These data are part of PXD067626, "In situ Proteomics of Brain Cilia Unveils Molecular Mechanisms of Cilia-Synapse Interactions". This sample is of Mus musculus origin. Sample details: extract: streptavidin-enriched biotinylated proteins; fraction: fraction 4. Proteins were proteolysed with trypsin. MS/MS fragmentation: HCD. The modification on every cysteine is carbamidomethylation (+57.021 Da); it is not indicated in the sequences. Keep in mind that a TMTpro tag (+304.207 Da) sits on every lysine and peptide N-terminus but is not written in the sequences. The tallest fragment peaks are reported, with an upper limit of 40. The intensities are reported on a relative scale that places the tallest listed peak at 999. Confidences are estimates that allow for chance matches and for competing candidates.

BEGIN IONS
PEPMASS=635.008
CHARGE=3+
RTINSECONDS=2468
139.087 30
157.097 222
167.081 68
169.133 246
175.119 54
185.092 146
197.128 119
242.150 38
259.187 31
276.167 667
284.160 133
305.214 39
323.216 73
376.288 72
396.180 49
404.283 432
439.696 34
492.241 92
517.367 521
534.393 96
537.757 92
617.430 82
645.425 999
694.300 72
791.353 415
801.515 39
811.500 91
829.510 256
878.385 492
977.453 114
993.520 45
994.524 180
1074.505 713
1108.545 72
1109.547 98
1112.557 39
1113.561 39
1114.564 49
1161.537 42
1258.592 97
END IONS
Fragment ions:
  175.119 y1 +R
  276.167 y2 +T
  492.241 y4 +TD
  694.300 y6 +SD
  791.353 y7 +P
  396.180 y7++
  878.385 y8 +S
  439.696 y8++
  977.453 y9 +V
  1074.505 y10 +P
  537.757 y10++
  1161.537 y11 +S
  1258.592 y12 +P
  404.283 b1 +V
  517.367 b2 +L
  645.425 b3 +Q
  829.510 b5 +PS
  811.500 b5-H2O
  376.288 a1
  617.430 a3
  801.515 a5
  157.097 int(PS-CO)
  167.081 int(PS-H2O)
  169.133 int(PV-CO)
  185.092 int(PS)
  197.128 int(PV)
  242.150 int(LQ)
  284.160 int(SPV)
  305.214 whole tag
Peptide: VLQPSPVSPSDTDTR - 0.99
Formula: C75[13C]7H136N20[15N]2O29
Backbone bonds with an ion: 12 of 14
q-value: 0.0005
Taxon: Mus musculus
Neutral mass: 1902.002 Da
Residues whose order the peaks leave open: S10-D11, T12-D13